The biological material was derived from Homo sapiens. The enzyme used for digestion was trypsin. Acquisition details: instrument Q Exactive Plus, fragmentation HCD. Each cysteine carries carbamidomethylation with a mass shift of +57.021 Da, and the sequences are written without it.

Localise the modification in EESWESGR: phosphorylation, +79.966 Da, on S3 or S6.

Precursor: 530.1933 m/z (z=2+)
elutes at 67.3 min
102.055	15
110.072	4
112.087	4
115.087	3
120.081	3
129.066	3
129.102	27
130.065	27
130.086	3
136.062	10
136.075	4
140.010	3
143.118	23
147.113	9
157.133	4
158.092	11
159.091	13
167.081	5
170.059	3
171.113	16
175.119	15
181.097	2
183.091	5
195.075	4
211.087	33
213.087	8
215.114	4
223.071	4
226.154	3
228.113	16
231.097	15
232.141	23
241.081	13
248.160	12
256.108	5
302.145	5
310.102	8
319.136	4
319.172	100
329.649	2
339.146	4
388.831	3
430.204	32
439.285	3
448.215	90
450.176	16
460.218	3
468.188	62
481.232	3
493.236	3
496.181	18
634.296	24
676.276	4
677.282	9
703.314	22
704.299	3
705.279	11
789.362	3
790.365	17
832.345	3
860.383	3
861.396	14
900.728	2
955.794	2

Evidence: y3 at 319.172, y4 at 448.215 and y5 at 634.296. Fits S3. Does not fit S6. site: S3 | peptide: EES[Phospho]WESGR.

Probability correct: 99%
Ion assignments: 319.172 -> y3 | 448.215 -> y4 | 430.204 -> y4-18 | 634.296 -> y5 | 232.141 -> y2 | 703.314 -> y6-98 | 175.119 -> y1 | 102.055 -> a1 | 231.097 -> a2 | 159.091 -> imm. W | 241.081 -> b2-18 | 158.092 -> y1-17 | 302.145 -> y3-17 | 112.087 -> imm. R-17 | 215.114 -> y2-17